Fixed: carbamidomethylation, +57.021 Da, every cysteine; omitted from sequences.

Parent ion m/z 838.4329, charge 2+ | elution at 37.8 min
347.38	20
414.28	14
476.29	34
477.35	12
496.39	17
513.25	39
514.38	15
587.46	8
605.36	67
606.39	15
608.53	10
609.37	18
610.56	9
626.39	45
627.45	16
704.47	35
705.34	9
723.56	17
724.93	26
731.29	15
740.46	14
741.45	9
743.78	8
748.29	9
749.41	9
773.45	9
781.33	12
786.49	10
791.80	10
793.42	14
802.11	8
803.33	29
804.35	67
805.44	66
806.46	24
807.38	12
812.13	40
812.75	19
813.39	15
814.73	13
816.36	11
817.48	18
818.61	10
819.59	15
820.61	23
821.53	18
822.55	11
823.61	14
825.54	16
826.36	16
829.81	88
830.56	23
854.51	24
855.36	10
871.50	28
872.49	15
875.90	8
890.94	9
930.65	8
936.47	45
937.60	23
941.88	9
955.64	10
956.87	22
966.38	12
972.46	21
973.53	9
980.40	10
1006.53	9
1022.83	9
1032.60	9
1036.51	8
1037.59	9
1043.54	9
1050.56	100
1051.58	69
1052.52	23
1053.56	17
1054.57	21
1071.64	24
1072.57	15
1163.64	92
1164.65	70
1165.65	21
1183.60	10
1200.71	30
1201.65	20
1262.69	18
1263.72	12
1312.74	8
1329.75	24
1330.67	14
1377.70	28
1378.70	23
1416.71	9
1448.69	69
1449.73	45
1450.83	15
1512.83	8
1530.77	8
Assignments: 347.38 y3, 414.28 b4, 476.29 y4, 477.35 y4 iso1, 513.25 b5, 514.38 b5 iso1, 605.36 y5, 606.39 y5 iso1, 609.37 b6-NH3, 610.56 b6-NH3 iso1, 626.39 b6, 627.45 b6 iso1, 704.47 y6, 705.34 y6 iso1, 724.93 y13^2, 740.46 b7, 741.45 b7 iso1, 805.44 y7, 806.46 y7 iso1, 829.81 p-H2O^2, 871.50 b8, 872.49 b8 iso1, 936.47 y8, 937.60 y8 iso1, 972.46 b9, 973.53 b9 iso1, 1050.56 y9, 1051.58 y9 iso1, 1054.57 b10-NH3, 1071.64 b10, 1072.57 b10 iso1, 1163.64 y10, 1164.65 y10 iso1, 1183.60 b11-NH3, 1200.71 b11, 1201.65 b11 iso1, 1262.69 y11, 1263.72 y11 iso1, 1329.75 b12, 1330.67 b12 iso1, 1377.70 y12, 1378.70 y12 iso1, 1416.71 b13, 1448.69 y13, 1449.73 y13 iso1
Likeliest peptide: NIADVLNMTVEESLK (very high, 99%)
Modifications: none; Chemical formula: C71H122N18O26S; Calculated mass: 1674.8498 Da; Mass error: +0.8 ppm; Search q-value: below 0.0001; Protein match: UvrABC system protein A (uvrA, A0ABT5UUB6); Residues: 778-792; Order not shown by the fragments: N1-I2, L14-K15

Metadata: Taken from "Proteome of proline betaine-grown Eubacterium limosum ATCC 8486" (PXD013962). Biological source: Eubacterium limosum. The sample: strain: ATCC 8486; material: cells; medium: defined medium with 50 mM proline betaine; treatment: growth substrate proline betaine. Protein cleavage by trypsin. Acquisition instrument: Orbitrap Fusion. MS2 resolution: low (0.5 m/z tolerance).